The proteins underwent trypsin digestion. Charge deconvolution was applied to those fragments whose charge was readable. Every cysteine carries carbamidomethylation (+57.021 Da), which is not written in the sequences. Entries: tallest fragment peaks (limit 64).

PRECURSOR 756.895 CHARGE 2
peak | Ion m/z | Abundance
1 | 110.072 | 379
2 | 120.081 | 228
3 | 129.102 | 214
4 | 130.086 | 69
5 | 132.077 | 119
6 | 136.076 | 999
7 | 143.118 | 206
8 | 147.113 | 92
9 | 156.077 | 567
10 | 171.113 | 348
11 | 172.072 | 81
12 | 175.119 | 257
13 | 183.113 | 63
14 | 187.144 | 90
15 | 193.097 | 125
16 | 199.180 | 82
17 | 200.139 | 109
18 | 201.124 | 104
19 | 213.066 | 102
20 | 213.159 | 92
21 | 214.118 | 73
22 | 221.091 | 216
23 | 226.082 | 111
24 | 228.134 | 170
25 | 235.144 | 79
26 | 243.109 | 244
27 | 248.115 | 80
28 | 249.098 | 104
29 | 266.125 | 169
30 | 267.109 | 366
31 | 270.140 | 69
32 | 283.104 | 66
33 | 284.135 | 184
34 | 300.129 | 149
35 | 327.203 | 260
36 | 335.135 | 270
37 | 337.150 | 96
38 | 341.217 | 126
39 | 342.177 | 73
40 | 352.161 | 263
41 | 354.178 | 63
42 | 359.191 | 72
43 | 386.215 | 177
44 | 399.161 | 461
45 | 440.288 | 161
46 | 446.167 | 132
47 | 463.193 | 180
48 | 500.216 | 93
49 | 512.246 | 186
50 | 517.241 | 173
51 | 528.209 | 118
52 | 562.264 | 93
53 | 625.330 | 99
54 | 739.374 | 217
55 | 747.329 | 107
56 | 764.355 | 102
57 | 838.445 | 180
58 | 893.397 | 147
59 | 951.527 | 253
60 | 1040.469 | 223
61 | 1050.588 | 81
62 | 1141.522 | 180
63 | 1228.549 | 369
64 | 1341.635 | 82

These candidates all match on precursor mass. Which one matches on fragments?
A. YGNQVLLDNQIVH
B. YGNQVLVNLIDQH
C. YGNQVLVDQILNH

YGNQVLVNLIDQH, labeled B. Matching the b and y ions to the spectrum gives 8 for A, 13 for B and 9 for C.

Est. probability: 99%
Ions assigned: 156.077 -> y1 | 284.135 -> y2 | 399.161 -> y3 | 512.246 -> y4 | 625.330 -> y5 | 739.374 -> y6 | 838.445 -> y7 | 951.527 -> y8 | 1050.588 -> y9 | 221.091 -> b2 | 335.135 -> b3 | 463.193 -> b4 | 562.264 -> b5 | 266.125 -> y2-H2O | 267.109 -> y2-NH3 | 446.167 -> b4-NH3 | 193.097 -> a2 | 172.072 -> int. GN | 200.139 -> int. QV-CO | 213.159 -> int. VL | 214.118 -> int. VN | 228.134 -> int. QV | 243.109 -> int. NQ | 300.129 -> int. GNQ | 327.203 -> int. LVN | 341.217 -> int. QVL | 342.177 -> int. NQV | 440.288 -> int. QVLV | 110.072 -> Imm-H | 136.076 -> Imm-Y